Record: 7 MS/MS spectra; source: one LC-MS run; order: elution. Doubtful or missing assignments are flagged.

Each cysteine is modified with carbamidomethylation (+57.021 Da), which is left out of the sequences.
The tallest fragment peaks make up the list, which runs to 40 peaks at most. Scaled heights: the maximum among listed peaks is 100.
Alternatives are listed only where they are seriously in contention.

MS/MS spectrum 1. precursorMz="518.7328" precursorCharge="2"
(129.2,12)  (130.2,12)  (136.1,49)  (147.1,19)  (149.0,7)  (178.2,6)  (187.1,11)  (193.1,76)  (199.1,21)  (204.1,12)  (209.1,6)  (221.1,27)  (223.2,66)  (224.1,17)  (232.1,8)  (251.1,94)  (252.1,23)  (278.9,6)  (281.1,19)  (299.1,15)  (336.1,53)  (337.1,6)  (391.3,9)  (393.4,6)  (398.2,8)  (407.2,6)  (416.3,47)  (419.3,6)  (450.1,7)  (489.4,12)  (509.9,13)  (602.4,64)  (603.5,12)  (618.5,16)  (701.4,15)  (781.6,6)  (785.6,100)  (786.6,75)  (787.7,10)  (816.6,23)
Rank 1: GYDVGEPDGK
Certainty: confident
Formula: C44H65N11O18 | Precursor mass error: +0.1 ppm | Matched intensity: 44% | Residues whose order the peaks leave open: G1-Y2, G5-E6, P7-D8
Peak assignments:
(129.2,12) [y1-H2O]  (130.2,12) [y1-NH3]  (136.1,49) [imm. Y]  (147.1,19) [y1]  (149.0,7) [unknown]  (178.2,6) [unknown]  (187.1,11) [y2-NH3]  (193.1,76) [a2]  (199.1,21) [unknown]  (204.1,12) [y2]  (209.1,6) [unknown]  (221.1,27) [b2]  (223.2,66) [unknown]  (224.1,17) [unknown]  (232.1,8) [unknown]  (251.1,94) [unknown]  (252.1,23) [unknown]  (278.9,6) [unknown]  (281.1,19) [unknown]  (299.1,15) [unknown]  (336.1,53) [b3]  (337.1,6) [unknown]  (391.3,9) [unknown]  (393.4,6) [unknown]  (398.2,8) [y4-H2O]  (407.2,6) [a4]  (416.3,47) [y4]  (419.3,6) [unknown]  (450.1,7) [unknown]  (489.4,12) [unknown]  (509.9,13) [parent-H2O^2]  (602.4,64) [y6]  (603.5,12) [y6+i]  (618.5,16) [unknown]  (701.4,15) [y7]  (781.6,6) [unknown]  (785.6,100) [unknown]  (786.6,75) [unknown]  (787.7,10) [unknown]  (816.6,23) [unknown]

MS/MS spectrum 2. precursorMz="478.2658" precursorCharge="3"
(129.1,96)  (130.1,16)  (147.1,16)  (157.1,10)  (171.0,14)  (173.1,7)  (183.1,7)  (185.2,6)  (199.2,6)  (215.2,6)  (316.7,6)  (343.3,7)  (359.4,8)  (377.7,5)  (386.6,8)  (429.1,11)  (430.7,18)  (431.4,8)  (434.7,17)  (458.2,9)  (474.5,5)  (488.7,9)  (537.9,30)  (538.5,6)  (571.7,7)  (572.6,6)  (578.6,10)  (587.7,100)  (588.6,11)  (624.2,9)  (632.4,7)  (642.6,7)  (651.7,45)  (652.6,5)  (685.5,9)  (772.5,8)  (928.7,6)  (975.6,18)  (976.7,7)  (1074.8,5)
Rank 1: MKVVDLDRETVK
Certainty: confident
Formula: C61H109N17O20S | Precursor mass error: +0.0 ppm | Matched intensity: 69% | Residues whose order the peaks leave open: L6-D7, R8-V11
Peak assignments:
(129.1,96) [y1-H2O]  (130.1,16) [unknown]  (147.1,16) [y1]  (157.1,10) [unknown]  (171.0,14) [unknown]  (173.1,7) [unknown]  (183.1,7) [unknown]  (185.2,6) [unknown]  (199.2,6) [unknown]  (215.2,6) [unknown]  (316.7,6) [y5^2]  (343.3,7) [unknown]  (359.4,8) [b3]  (377.7,5) [unknown]  (386.6,8) [unknown]  (429.1,11) [unknown]  (430.7,18) [y7^2]  (431.4,8) [unknown]  (434.7,17) [y11^3]  (458.2,9) [b4]  (474.5,5) [unknown]  (488.7,9) [y8^2]  (537.9,30) [y9^2]  (538.5,6) [unknown]  (571.7,7) [unknown]  (572.6,6) [unknown]  (578.6,10) [y10-H2O^2]  (587.7,100) [y10^2]  (588.6,11) [unknown]  (624.2,9) [unknown]  (632.4,7) [y5]  (642.6,7) [y11-H2O^2]  (651.7,45) [y11^2]  (652.6,5) [unknown]  (685.5,9) [unknown]  (772.5,8) [unknown]  (928.7,6) [unknown]  (975.6,18) [y8]  (976.7,7) [y8+i]  (1074.8,5) [y9]

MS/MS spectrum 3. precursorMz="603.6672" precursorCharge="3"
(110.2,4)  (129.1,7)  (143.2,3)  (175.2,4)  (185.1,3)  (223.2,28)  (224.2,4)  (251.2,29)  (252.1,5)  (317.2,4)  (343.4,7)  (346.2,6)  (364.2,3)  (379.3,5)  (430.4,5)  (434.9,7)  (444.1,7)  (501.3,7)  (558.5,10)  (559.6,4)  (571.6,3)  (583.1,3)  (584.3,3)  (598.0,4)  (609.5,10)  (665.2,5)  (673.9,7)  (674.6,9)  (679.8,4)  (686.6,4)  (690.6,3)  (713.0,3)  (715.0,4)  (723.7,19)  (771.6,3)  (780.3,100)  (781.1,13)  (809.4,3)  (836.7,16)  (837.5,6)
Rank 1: HILVESEDEAKKIAAR
Certainty: confident
Formula: C78H133N23O26 | Precursor mass error: +0.3 ppm | Matched intensity: 68% | Residues whose order the peaks leave open: S6-E7, D8-E9
Peak assignments:
(110.2,4) [unknown]  (129.1,7) [unknown]  (143.2,3) [unknown]  (175.2,4) [y1]  (185.1,3) [unknown]  (223.2,28) [a2]  (224.2,4) [unknown]  (251.2,29) [b2]  (252.1,5) [unknown]  (317.2,4) [y3]  (343.4,7) [unknown]  (346.2,6) [unknown]  (364.2,3) [b3]  (379.3,5) [y7^2]  (430.4,5) [y4]  (434.9,7) [unknown]  (444.1,7) [unknown]  (501.3,7) [y9^2]  (558.5,10) [y5]  (559.6,4) [y5+i]  (571.6,3) [unknown]  (583.1,3) [unknown]  (584.3,3) [unknown]  (598.0,4) [unknown]  (609.5,10) [y11^2]  (665.2,5) [unknown]  (673.9,7) [y12^2]  (674.6,9) [unknown]  (679.8,4) [unknown]  (686.6,4) [y6]  (690.6,3) [b12^2]  (713.0,3) [unknown]  (715.0,4) [unknown]  (723.7,19) [y13^2]  (771.6,3) [unknown]  (780.3,100) [y14^2]  (781.1,13) [unknown]  (809.4,3) [unknown]  (836.7,16) [y15^2]  (837.5,6) [unknown]

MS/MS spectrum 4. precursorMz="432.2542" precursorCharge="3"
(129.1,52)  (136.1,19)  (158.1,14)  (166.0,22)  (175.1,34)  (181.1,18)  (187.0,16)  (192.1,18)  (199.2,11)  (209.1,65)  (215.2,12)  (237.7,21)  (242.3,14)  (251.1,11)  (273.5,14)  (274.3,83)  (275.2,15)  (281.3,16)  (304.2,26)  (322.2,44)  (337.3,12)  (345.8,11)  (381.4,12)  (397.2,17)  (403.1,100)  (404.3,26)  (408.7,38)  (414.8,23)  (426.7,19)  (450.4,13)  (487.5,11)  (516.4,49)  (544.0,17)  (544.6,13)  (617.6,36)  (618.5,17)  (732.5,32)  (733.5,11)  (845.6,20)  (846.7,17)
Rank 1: AHLKLDTLEVR
Certainty: confident
Formula: C57H99N17O17 | Precursor mass error: +0.2 ppm | Matched intensity: 55% | Residues whose order the peaks leave open: L8-E9
Peak assignments:
(129.1,52) [unknown]  (136.1,19) [unknown]  (158.1,14) [unknown]  (166.0,22) [unknown]  (175.1,34) [y1]  (181.1,18) [a2]  (187.0,16) [unknown]  (192.1,18) [unknown]  (199.2,11) [unknown]  (209.1,65) [b2]  (215.2,12) [unknown]  (237.7,21) [unknown]  (242.3,14) [unknown]  (251.1,11) [unknown]  (273.5,14) [b5-H2O^2]  (274.3,83) [y2]  (275.2,15) [unknown]  (281.3,16) [unknown]  (304.2,26) [b3-H2O]  (322.2,44) [b3]  (337.3,12) [unknown]  (345.8,11) [unknown]  (381.4,12) [b7-H2O^2]  (397.2,17) [unknown]  (403.1,100) [unknown]  (404.3,26) [unknown]  (408.7,38) [y10^3]  (414.8,23) [unknown]  (426.7,19) [parent-H2O^3]  (450.4,13) [b4]  (487.5,11) [y8^2]  (516.4,49) [y4]  (544.0,17) [y9^2]  (544.6,13) [unknown]  (617.6,36) [y5]  (618.5,17) [y5+i]  (732.5,32) [y6]  (733.5,11) [y6+i]  (845.6,20) [y7]  (846.7,17) [unknown]

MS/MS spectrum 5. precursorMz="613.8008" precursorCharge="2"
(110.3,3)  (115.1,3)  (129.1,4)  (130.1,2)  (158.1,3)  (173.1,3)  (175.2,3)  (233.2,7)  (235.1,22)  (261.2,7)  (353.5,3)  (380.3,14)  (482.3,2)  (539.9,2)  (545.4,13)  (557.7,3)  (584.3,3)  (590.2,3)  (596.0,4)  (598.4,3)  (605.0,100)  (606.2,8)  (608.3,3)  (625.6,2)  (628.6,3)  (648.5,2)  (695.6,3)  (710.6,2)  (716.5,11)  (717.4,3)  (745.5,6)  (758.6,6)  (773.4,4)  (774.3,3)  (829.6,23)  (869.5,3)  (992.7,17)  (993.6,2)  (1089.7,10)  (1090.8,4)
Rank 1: HPYISFYSGR
Certainty: confident
Formula: C58H79N15O15 | Precursor mass error: -0.8 ppm | Matched intensity: 74% | Residues whose order the peaks leave open: Y7-G9
Peak assignments:
(110.3,3) [unknown]  (115.1,3) [unknown]  (129.1,4) [unknown]  (130.1,2) [unknown]  (158.1,3) [y1-NH3]  (173.1,3) [unknown]  (175.2,3) [y1]  (233.2,7) [unknown]  (235.1,22) [b2]  (261.2,7) [unknown]  (353.5,3) [unknown]  (380.3,14) [b3-H2O]  (482.3,2) [y4]  (539.9,2) [unknown]  (545.4,13) [y9^2]  (557.7,3) [unknown]  (584.3,3) [unknown]  (590.2,3) [unknown]  (596.0,4) [unknown]  (598.4,3) [b5]  (605.0,100) [parent-H2O^2]  (606.2,8) [unknown]  (608.3,3) [unknown]  (625.6,2) [unknown]  (628.6,3) [unknown]  (648.5,2) [unknown]  (695.6,3) [unknown]  (710.6,2) [unknown]  (716.5,11) [y6]  (717.4,3) [y6+i]  (745.5,6) [b6]  (758.6,6) [unknown]  (773.4,4) [unknown]  (774.3,3) [unknown]  (829.6,23) [y7]  (869.5,3) [unknown]  (992.7,17) [y8]  (993.6,2) [y8+i]  (1089.7,10) [y9]  (1090.8,4) [y9+i]

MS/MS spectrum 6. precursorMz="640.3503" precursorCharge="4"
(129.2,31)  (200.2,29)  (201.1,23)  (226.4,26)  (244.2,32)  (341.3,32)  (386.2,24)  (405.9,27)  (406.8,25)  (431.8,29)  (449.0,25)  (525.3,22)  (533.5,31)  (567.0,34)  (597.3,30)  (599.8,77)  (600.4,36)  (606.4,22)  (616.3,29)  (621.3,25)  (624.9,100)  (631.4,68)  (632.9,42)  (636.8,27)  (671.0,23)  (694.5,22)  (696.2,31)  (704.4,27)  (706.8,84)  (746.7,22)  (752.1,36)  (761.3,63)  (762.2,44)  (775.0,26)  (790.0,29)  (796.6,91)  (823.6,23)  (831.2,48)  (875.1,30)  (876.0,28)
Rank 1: KAMFANM(+15.99)SAALIKHEQIVTTLPK
Certainty: possible
Competing matches: KAM(+15.99)FANMSAALIKHEQIVTTLPK - possible
The doubt is over which residue is modified.
Peak assignments (first sequence):
(129.2,31) [y1-H2O]  (200.2,29) [b2]  (201.1,23) [unknown]  (226.4,26) [unknown]  (244.2,32) [y2]  (341.3,32) [unknown]  (386.2,24) [y7^2]  (405.9,27) [b7^2]  (406.8,25) [unknown]  (431.8,29) [unknown]  (449.0,25) [unknown]  (525.3,22) [unknown]  (533.5,31) [unknown]  (567.0,34) [unknown]  (597.3,30) [unknown]  (599.8,77) [unknown]  (600.4,36) [unknown]  (606.4,22) [unknown]  (616.3,29) [unknown]  (621.3,25) [unknown]  (624.9,100) [unknown]  (631.4,68) [unknown]  (632.9,42) [y17^3]  (636.8,27) [unknown]  (671.0,23) [y18^3]  (694.5,22) [y19^3]  (696.2,31) [unknown]  (704.4,27) [unknown]  (706.8,84) [unknown]  (746.7,22) [unknown]  (752.1,36) [unknown]  (761.3,63) [unknown]  (762.2,44) [unknown]  (775.0,26) [unknown]  (790.0,29) [unknown]  (796.6,91) [unknown]  (823.6,23) [unknown]  (831.2,48) [unknown]  (875.1,30) [y16^2]  (876.0,28) [unknown]

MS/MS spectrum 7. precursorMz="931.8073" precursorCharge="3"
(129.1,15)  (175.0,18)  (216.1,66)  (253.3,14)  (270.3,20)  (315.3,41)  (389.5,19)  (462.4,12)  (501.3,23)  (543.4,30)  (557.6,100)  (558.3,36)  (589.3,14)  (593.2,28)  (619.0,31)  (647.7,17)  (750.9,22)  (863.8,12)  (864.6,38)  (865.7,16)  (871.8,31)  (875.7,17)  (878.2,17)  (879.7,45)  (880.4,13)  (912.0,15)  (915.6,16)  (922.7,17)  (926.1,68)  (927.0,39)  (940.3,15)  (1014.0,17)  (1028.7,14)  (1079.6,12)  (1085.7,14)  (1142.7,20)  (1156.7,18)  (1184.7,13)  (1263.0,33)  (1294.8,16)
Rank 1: LRPDQAAYIGVSQTGPFKPEHYRY
Certainty: probable
Formula: C128H189N35O36 | Precursor mass error: -1.2 ppm | Matched intensity: 47% | Residues whose order the peaks leave open: L1-R2, P3-Y8, S12-T14, P16-K18, E20-H21, Y22-R23
Peak assignments:
(129.1,15) [unknown]  (175.0,18) [unknown]  (216.1,66) [unknown]  (253.3,14) [b2-NH3]  (270.3,20) [b2]  (315.3,41) [unknown]  (389.5,19) [unknown]  (462.4,12) [unknown]  (501.3,23) [y3]  (543.4,30) [b10^2]  (557.6,100) [unknown]  (558.3,36) [unknown]  (589.3,14) [unknown]  (593.2,28) [b11^2]  (619.0,31) [y9^2]  (647.7,17) [y10^2]  (750.9,22) [b14^2]  (863.8,12) [unknown]  (864.6,38) [y6]  (865.7,16) [y6+i]  (871.8,31) [b23^3]  (875.7,17) [unknown]  (878.2,17) [unknown]  (879.7,45) [unknown]  (880.4,13) [unknown]  (912.0,15) [unknown]  (915.6,16) [b8]  (922.7,17) [unknown]  (926.1,68) [parent-H2O^3]  (927.0,39) [unknown]  (940.3,15) [y16^2]  (1014.0,17) [b19^2]  (1028.7,14) [b9]  (1079.6,12) [unknown]  (1085.7,14) [b10]  (1142.7,20) [unknown]  (1156.7,18) [y20^2 or a11]  (1184.7,13) [b11]  (1263.0,33) [y22^2]  (1294.8,16) [unknown]

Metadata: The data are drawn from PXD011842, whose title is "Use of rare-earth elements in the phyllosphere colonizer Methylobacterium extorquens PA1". The sample is from Methylorubrum extorquens PA1. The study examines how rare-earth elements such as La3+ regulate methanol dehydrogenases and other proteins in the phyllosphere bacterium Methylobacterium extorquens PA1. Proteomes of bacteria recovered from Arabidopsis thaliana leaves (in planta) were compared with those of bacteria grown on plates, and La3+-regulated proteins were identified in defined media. Sample details: strain: PA1; material: bacterial cells. The peptides result from digestion with trypsin. Mass spectrometer Orbitrap Fusion, fragmentation HCD. Fragment tolerance: 0.5 m/z.